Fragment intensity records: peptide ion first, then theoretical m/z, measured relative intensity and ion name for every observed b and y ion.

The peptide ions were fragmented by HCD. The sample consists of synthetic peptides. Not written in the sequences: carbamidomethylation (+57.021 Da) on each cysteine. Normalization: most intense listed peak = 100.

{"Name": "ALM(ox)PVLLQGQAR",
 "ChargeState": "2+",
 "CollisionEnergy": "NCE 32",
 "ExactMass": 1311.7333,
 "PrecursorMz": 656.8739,
 "msms": {"175.119": [2, "y_1"],"185.128": [15, "b_2"],"246.156": [1, "y_2"],"332.164": [10, "b_3"],"336.693": [1, "y_6++"],"374.215": [1, "y_3"],"429.217": [1, "b_4"],"431.236": [7, "y_4"],"491.296": [5, "y_9++"],"528.285": [2, "b_5"],"559.295": [11, "y_5"],"564.813": [6, "y_10++"],"641.369": [1, "b_6"],"672.379": [16, "y_6"],"754.453": [1, "b_7"],"785.463": [20, "y_7"],"884.531": [5, "y_8"],"981.584": [100, "y_9"],"1128.619": [2, "y_10"]}}

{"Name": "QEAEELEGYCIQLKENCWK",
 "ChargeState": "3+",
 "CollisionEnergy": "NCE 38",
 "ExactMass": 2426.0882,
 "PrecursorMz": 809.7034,
 "msms": {"147.113": [35, "y_1"],"258.108": [52, "b_2"],"329.146": [19, "b_3"],"333.192": [46, "y_2"],"493.223": [35, "y_3"],"607.266": [52, "y_4"],"689.834": [19, "y_10++"],"736.308": [82, "y_5"],"799.876": [22, "y_12++"],"864.398": [100, "y_13++"],"864.403": [100, "y_6"],"977.487": [78, "y_7"],"1105.546": [44, "y_8"],"1218.630": [32, "y_9"],"1378.661": [17, "y_10"]}}

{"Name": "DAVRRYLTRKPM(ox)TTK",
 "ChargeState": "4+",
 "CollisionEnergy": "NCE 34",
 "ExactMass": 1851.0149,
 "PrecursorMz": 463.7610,
 "msms": {"147.113": [100, "y_1"],"175.108": [2, "y_3++"],"187.071": [17, "b_2"],"248.160": [19, "y_2"],"297.152": [4, "y_5++"],"299.675": [28, "b_5++"],"349.208": [4, "y_3"],"377.884": [9, "b_9+++"],"418.901": [5, "y_10+++"],"420.583": [20, "b_10+++"],"437.748": [5, "b_7++"],"439.250": [22, "y_7++"],"442.241": [5, "b_4"],"452.933": [4, "b_11+++"],"470.934": [5, "y_11+++"],"489.774": [6, "y_8++"],"501.945": [13, "b_12+++"],"535.628": [17, "b_13+++"],"546.316": [8, "y_9++"],"555.991": [3, "y_13+++"],"566.323": [5, "b_9++"],"569.310": [66, "b_14+++"],"627.847": [6, "y_10++"],"721.391": [3, "y_6"],"752.414": [2, "b_12++"]}}

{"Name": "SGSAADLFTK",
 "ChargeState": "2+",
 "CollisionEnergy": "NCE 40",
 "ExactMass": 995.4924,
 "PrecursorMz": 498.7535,
 "msms": {"145.061": [100, "b_2"],"147.113": [63, "y_1"],"232.093": [45, "b_3"],"248.160": [100, "y_2"],"303.130": [3, "b_4"],"395.229": [70, "y_3"],"508.313": [45, "y_4"],"623.340": [38, "y_5"],"694.377": [64, "y_6"],"765.414": [26, "y_7"],"852.446": [12, "y_8"],"909.468": [6, "y_9"]}}

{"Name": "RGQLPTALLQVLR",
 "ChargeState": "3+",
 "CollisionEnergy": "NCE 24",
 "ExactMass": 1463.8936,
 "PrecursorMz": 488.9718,
 "msms": {"171.598": [1, "b_3++"],"175.119": [9, "y_1"],"228.140": [1, "b_4++"],"258.169": [4, "y_4++"],"276.666": [4, "b_5++"],"288.203": [13, "y_2"],"314.711": [15, "y_5++"],"327.190": [6, "b_6++"],"342.188": [8, "b_3"],"362.709": [15, "b_7++"],"371.253": [6, "y_6++"],"387.271": [28, "y_3"],"406.771": [2, "y_7++"],"419.251": [16, "b_8++"],"455.272": [35, "b_4"],"475.793": [7, "b_9++"],"505.821": [8, "y_9++"],"515.330": [100, "y_4"],"539.822": [2, "b_10++"],"552.325": [1, "b_5"],"562.364": [1, "y_10++"],"589.356": [2, "b_11++"],"626.393": [1, "y_11++"],"628.414": [79, "y_5"],"653.373": [16, "b_6"],"724.410": [63, "b_7"],"741.498": [31, "y_6"],"812.535": [17, "y_7"],"837.494": [48, "b_8"],"913.583": [8, "y_8"],"950.578": [6, "b_9"],"1010.636": [2, "y_9"],"1078.637": [2, "b_10"]}}

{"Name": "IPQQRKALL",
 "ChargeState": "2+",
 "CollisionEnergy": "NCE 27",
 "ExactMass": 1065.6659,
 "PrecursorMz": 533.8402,
 "msms": {"132.102": [1, "y_1"],"211.144": [3, "b_2"],"245.186": [2, "y_2"],"376.232": [1, "b_6++"],"411.751": [17, "b_7++"],"428.772": [5, "y_7++"],"468.293": [20, "b_8++"],"477.298": [100, "y_8++"],"600.419": [1, "y_5"],"728.478": [4, "y_6"],"751.457": [1, "b_6"],"822.494": [2, "b_7"],"856.536": [9, "y_7"],"953.589": [7, "y_8"]}}

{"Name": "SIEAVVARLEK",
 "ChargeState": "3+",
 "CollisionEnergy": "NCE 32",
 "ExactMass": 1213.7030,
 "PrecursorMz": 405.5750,
 "msms": {"147.113": [15, "y_1"],"201.123": [22, "b_2"],"276.155": [3, "y_2"],"308.692": [3, "y_5++"],"330.166": [2, "b_3"],"358.227": [20, "y_6++"],"389.239": [3, "y_3"],"407.761": [21, "y_7++"],"443.279": [17, "y_8++"],"507.801": [18, "y_9++"],"545.341": [10, "y_4"],"616.378": [70, "y_5"],"715.446": [100, "y_6"],"814.515": [36, "y_7"],"885.552": [9, "y_8"],"1014.594": [1, "y_9"]}}

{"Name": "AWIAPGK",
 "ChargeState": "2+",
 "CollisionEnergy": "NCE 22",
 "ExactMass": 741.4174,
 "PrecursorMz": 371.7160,
 "msms": {"147.113": [2, "y_1"],"204.134": [3, "y_2"],"243.158": [1, "y_5++"],"258.124": [72, "b_2"],"301.187": [64, "y_3"],"336.197": [10, "y_6++"],"371.208": [5, "b_3"],"372.224": [55, "y_4"],"442.245": [1, "b_4"],"485.308": [100, "y_5"],"671.388": [5, "y_6"]}}

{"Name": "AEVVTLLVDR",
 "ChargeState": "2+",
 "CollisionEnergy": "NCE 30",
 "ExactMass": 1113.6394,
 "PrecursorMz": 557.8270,
 "msms": {"175.119": [26, "y_1"],"201.087": [90, "b_2"],"290.146": [21, "y_2"],"300.155": [60, "b_3"],"389.214": [19, "y_3"],"399.224": [3, "b_4"],"500.271": [7, "b_5"],"502.298": [32, "y_4"],"613.356": [4, "b_6"],"615.382": [29, "y_5"],"716.430": [100, "y_6"],"815.499": [76, "y_7"],"914.567": [36, "y_8"]}}

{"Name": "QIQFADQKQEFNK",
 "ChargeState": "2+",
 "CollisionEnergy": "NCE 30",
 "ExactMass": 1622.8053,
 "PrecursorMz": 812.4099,
 "msms": {"147.113": [21, "y_1"],"242.150": [60, "b_2"],"261.156": [56, "y_2"],"370.208": [43, "b_3"],"408.224": [47, "y_3"],"461.243": [3, "y_7++"],"517.277": [11, "b_4"],"518.757": [3, "y_8++"],"537.267": [29, "y_4"],"554.275": [10, "y_9++"],"588.314": [10, "b_5"],"627.809": [24, "y_10++"],"665.325": [36, "y_5"],"691.839": [53, "y_11++"],"703.341": [10, "b_6"],"739.357": [8, "b_12++"],"748.381": [27, "y_12++"],"793.420": [32, "y_6"],"831.400": [7, "b_7"],"921.479": [55, "y_7"],"1036.506": [62, "y_8"],"1087.553": [9, "b_9"],"1107.543": [89, "y_9"],"1216.596": [10, "b_10"],"1254.611": [100, "y_10"],"1363.664": [7, "b_11"],"1382.670": [53, "y_11"],"1495.754": [3, "y_12"]}}

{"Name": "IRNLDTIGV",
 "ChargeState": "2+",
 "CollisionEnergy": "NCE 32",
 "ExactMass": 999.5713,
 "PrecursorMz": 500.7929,
 "msms": {"118.086": [29, "y_1"],"175.108": [77, "y_2"],"249.163": [1, "b_4++"],"270.192": [3, "b_2"],"288.192": [4, "y_3"],"306.677": [3, "b_5++"],"357.201": [11, "b_6++"],"384.235": [5, "b_3"],"389.239": [1, "y_4"],"413.743": [1, "b_7++"],"442.253": [1, "b_8++"],"497.319": [6, "b_4"],"612.346": [53, "b_5"],"713.394": [100, "b_6"],"826.478": [39, "b_7"],"883.500": [24, "b_8"],"887.495": [1, "y_8"]}}

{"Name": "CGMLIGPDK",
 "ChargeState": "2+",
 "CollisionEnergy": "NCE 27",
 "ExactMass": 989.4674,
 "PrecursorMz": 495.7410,
 "msms": {"147.113": [9, "y_1"],"218.059": [38, "b_2"],"262.140": [3, "y_2"],"349.100": [67, "b_3"],"359.193": [17, "y_3"],"387.215": [2, "y_7++"],"416.214": [100, "y_4"],"462.184": [28, "b_4"],"529.298": [55, "y_5"],"575.268": [7, "b_5"],"632.289": [2, "b_6"],"642.382": [49, "y_6"],"773.423": [35, "y_7"],"830.444": [29, "y_8"],"844.369": [1, "b_8"]}}